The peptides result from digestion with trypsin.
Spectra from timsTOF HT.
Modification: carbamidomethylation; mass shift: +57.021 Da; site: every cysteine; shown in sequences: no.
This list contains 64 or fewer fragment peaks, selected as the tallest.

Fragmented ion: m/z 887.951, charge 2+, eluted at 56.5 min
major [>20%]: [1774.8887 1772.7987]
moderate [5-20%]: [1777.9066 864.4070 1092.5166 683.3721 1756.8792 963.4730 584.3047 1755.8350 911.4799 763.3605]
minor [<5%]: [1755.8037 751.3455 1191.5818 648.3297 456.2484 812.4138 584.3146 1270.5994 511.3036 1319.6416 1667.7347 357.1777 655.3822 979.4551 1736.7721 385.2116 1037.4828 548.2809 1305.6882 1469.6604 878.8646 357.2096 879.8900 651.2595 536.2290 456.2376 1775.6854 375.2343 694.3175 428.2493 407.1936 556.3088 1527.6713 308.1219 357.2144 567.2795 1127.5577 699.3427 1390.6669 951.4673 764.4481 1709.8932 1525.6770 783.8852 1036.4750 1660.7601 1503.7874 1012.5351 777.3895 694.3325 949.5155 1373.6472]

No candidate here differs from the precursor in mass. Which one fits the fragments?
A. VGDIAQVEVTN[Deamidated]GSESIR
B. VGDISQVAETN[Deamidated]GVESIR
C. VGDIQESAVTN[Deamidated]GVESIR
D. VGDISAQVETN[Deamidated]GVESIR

VGDIAQVEVTN[Deamidated]GSESIR, choice A. Match counts for b and y ions: 17 for A, 4 for B, 4 for C and 4 for D.

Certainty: 99%
Matched peaks:
int(QVE) 357.1777
a4 357.2144
y3 375.2343
b4 385.2116
a5 428.2493
b5 456.2484
a6 556.3088
b6-NH3 567.2795
b6 584.3047
y6 648.3297
b7 683.3721
y7 763.3605
b8 812.4138
y8 864.4070
b9 911.4799
y9 963.4730
b10 1012.5351
y10 1092.5166
b11 1127.5577
y11 1191.5818
y12 1319.6416
y13-NH3 1373.6472
y13 1390.6669
b15-H2O 1469.6604
parent 1774.8887